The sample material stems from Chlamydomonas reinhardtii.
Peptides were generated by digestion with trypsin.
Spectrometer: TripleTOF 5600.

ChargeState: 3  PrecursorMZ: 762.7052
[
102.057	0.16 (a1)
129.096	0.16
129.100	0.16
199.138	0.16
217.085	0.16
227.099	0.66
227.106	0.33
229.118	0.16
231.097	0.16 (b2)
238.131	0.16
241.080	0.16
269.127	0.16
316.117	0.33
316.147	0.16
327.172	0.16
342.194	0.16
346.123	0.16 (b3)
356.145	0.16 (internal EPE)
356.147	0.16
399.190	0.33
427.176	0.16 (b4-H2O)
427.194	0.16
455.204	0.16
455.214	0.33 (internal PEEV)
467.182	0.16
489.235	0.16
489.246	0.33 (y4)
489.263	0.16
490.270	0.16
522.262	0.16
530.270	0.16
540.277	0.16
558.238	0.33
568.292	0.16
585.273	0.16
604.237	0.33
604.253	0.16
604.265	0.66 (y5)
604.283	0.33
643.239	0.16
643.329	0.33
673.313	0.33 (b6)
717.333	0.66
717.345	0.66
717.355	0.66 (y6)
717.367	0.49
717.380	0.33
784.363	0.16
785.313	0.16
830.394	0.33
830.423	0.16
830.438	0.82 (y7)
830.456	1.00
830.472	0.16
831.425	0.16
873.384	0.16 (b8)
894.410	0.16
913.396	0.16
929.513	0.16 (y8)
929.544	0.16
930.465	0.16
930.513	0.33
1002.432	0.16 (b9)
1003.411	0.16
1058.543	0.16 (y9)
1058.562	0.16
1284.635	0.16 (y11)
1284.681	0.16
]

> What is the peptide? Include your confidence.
{"ETDVLDEAEPEEVLLDENAR": "almost certain, 99%"}